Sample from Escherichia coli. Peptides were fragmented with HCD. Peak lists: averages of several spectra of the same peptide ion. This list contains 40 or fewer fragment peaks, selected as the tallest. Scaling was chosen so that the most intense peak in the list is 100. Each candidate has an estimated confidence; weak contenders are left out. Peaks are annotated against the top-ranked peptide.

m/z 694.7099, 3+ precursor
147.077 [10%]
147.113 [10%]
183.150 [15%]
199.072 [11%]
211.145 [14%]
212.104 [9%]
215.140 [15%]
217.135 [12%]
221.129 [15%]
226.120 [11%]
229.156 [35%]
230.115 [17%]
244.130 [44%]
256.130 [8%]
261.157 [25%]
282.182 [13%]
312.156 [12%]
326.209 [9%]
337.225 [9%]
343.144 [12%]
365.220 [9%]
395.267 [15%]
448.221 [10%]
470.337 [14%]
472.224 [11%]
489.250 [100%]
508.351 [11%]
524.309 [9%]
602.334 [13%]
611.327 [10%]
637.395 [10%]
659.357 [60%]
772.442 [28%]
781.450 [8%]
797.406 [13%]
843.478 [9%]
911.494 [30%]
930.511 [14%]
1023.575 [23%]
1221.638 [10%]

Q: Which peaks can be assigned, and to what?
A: 489.25 is y4; 659.36 is y6; 244.13 is y2-NH3; 772.44 is y7; 261.16 is y2; 1023.58 is b10; 395.27 is b4; 183.15 is a2; 211.15 is b2; 930.51 is y9; 282.18 is b3; 602.33 is y5; 343.14 is PMN internal; 472.22 is y4-NH3; 508.35 is b5; 1221.64 is b12-H2O; 147.11 is y1; 637.40 is b6; 843.48 is y8; 524.31 is PALIE internal; 781.45 is b8

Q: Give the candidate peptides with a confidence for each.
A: IPALIESGELESAIGLPMNK (0.99)

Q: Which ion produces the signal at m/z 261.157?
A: m/z 261.157 is assigned as y2, that is, the last 2 residues (NK), charge 1+.

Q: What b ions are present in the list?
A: b2, b3, b4, b5, b6, b8 and b10.